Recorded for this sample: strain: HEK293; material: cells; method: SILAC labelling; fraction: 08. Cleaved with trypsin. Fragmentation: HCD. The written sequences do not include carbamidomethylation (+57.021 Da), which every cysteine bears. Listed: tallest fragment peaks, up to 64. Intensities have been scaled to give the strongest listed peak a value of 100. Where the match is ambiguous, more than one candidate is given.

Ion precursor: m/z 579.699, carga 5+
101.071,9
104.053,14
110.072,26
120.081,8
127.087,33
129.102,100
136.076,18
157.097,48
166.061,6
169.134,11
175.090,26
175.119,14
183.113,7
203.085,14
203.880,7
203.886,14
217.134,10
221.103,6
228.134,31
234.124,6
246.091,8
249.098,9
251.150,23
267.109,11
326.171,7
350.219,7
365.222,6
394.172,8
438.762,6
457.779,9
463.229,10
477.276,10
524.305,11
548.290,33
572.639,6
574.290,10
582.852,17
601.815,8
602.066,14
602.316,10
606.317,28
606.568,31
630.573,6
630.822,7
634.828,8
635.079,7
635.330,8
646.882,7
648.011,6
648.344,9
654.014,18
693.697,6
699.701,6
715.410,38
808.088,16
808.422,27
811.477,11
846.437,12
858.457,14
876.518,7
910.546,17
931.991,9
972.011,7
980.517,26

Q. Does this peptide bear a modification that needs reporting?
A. Reportable modification: yes; deamidation on N15.

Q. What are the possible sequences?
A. {"GVAMNPVEHPFGGGN[Deamidated]HQHIGKPSTIRR": "98%"}

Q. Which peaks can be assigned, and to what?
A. 129.102 a2 | 157.097 b2 | 715.410 y12++ | 228.134 b3 | 808.422 y22+++ isotope | 175.090 int AM-CO | 980.517 y18++ | 110.072 imm H | 251.150 int HI | 654.014 y18+++ | 582.852 y10++ | 808.088 y22+++ | 858.457 y16++ | 175.119 y1 | 203.085 int AM | 104.053 imm M | 267.109 int EH | 477.276 y12+++ | 463.229 int PVEH | 101.071 imm Q | 457.779 y8++ | 249.098 int EH-H2O | 931.991 y17++ | 120.081 imm F | 246.091 int MN | 646.882 y11++ | 972.011 y18-NH3++ | 326.171 int PVE | 365.222 y6++ | 572.639 y16+++ | 699.701 y19+++

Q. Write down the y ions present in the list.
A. y1, y6, y8, y10, y11, y12, y16, y17, y18, y19 and y22.

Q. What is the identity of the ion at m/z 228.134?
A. The peak at m/z 228.134 comes from b3, that is, the first 3 residues (GVA), charge 1+.

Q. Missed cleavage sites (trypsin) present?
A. Missed after R26; count 1.

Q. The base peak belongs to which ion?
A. The signal at m/z 129.102 corresponds to a2, namely the first 2 residues (GV), charge 1+, minus CO.